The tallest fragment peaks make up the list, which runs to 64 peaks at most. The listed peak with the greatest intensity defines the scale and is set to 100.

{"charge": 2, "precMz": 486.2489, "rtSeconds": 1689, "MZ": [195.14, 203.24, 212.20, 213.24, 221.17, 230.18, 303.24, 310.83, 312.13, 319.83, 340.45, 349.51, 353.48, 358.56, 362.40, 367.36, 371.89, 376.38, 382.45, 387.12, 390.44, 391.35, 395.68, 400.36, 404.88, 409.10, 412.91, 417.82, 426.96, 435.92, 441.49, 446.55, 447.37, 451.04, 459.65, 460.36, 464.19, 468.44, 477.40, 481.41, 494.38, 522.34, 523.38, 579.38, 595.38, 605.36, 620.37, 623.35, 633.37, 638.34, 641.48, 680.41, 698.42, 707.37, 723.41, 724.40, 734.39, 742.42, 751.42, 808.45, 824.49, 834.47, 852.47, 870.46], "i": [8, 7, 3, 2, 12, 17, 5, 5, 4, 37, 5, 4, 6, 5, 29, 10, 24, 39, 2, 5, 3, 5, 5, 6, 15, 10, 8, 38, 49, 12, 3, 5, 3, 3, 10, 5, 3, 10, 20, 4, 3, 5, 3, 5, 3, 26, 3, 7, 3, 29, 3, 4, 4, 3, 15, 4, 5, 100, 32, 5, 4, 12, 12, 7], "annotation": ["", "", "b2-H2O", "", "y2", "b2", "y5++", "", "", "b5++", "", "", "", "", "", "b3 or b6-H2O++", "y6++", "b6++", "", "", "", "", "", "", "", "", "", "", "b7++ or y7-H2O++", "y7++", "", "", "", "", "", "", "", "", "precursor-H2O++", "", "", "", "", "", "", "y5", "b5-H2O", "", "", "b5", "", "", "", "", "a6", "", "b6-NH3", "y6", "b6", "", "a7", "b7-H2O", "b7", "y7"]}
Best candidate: TQHRDITT (99%)
PTMs: none
Elemental formula: C39H66N14O15
Monoisotopic mass: 970.4832 Da
Precursor error: +0.0 ppm
Share of listed intensity explained: 64%
Cleavages seen: 6 of 7
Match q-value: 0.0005
Stretches of unproven order: R4-D5

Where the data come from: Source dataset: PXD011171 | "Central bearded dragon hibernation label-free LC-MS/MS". Organism of origin: Pogona vitticeps. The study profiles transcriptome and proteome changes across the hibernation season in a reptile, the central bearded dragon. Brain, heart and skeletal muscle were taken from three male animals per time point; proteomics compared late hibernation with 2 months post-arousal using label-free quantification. Tissue homogenized in RIPA buffer with protease inhibitors, trypsin digestion, nanoLC C18 60 min gradient, Orbitrap Fusion Lumos positive DDA, HCD with ion-trap MS2, label-free quantification, Mascot search. The proteins underwent trypsin digestion. Instrument of acquisition: Orbitrap Fusion Lumos. Fragment tolerance: 0.5 m/z.